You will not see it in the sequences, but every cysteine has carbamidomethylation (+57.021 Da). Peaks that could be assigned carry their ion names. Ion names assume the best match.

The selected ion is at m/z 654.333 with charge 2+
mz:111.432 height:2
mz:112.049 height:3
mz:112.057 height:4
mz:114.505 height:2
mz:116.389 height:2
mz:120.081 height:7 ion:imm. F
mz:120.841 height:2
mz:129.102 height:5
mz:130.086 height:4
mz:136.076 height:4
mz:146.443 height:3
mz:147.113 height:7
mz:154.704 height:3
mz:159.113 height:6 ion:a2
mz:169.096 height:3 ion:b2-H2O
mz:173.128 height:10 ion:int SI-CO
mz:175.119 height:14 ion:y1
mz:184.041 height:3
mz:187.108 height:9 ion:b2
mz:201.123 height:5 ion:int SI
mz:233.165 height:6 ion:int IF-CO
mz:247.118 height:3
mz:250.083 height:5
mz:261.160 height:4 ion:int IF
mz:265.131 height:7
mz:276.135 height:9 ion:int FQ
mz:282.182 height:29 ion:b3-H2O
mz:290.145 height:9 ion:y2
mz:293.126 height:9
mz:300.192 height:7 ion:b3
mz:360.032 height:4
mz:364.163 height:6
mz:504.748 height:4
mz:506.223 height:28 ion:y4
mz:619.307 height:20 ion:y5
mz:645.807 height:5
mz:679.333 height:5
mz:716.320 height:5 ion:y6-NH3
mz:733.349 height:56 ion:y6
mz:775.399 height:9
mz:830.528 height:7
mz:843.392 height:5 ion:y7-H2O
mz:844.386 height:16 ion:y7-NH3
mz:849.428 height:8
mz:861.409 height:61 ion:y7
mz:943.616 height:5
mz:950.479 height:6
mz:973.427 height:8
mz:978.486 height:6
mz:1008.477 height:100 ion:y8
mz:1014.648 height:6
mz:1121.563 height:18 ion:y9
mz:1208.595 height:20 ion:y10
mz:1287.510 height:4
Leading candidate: VSIFQNLSEDR
ID confidence: 99%
Modified residues: none
Chemical formula: C56H90N16O20
Explained intensity: 75%
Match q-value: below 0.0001
Residues the ladder does not order: S8-E9

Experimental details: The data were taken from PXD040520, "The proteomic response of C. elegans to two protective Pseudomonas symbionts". The analysed material came from Caenorhabditis elegans. The study asks how two protective Pseudomonas isolates from the natural C. elegans microbiota change the host proteome. Wild-type worms were raised on peptone-free medium plates with lawns of P. lurida MYb11, P. fluorescens MYb115 or the control E. coli OP50, and were harvested as young adults, with four biological replicates per diet. Digestion was done with trypsin. Instrument = Orbitrap Fusion Lumos; fragmentation = HCD.